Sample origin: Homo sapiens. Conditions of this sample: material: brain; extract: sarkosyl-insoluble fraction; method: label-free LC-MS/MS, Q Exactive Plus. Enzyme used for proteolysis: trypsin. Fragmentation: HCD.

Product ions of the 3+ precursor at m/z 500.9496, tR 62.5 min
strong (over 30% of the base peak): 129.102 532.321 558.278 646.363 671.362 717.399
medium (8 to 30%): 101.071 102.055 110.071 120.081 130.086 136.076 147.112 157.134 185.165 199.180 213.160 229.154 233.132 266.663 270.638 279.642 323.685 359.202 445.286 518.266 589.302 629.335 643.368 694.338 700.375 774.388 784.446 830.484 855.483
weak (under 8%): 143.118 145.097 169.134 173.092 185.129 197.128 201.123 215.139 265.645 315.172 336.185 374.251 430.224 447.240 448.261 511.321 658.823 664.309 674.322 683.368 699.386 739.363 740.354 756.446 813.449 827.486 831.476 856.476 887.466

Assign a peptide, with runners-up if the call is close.
RWSQLLANSAARK (99%)

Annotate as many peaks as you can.
b(5) 671.362
b(4) 558.278
y(7) 717.399
y(6) 646.363
y(1)-H2O 129.102
y(5) 532.321
b(6) 784.446
y(7)-NH3 700.375
a(5) 643.368
y(1) 147.112
y(4) 445.286
b(7) 855.483
y(8) 830.484
y(1)-NH3 130.086
y(7)++ 359.202
imm Q 101.071
y(6)++ 323.685
y(6)-NH3 629.335
b(4)++ 279.642
y(5)++ 266.663
b(4)-H2O++ 270.638
internal LA-CO 157.134
b(5)++ 336.185
y(8)-NH3 813.449
a(6) 756.446
y(3) 374.251
y(6)-NH3++ 315.172
b(3) 430.224
internal LA 185.129
y(7)-H2O 699.386
a(7) 827.486

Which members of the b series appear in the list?
b3, b4, b5, b6 and b7.

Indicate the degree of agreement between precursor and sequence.
Error -3.4 ppm vs. calculated m/z 500.9513.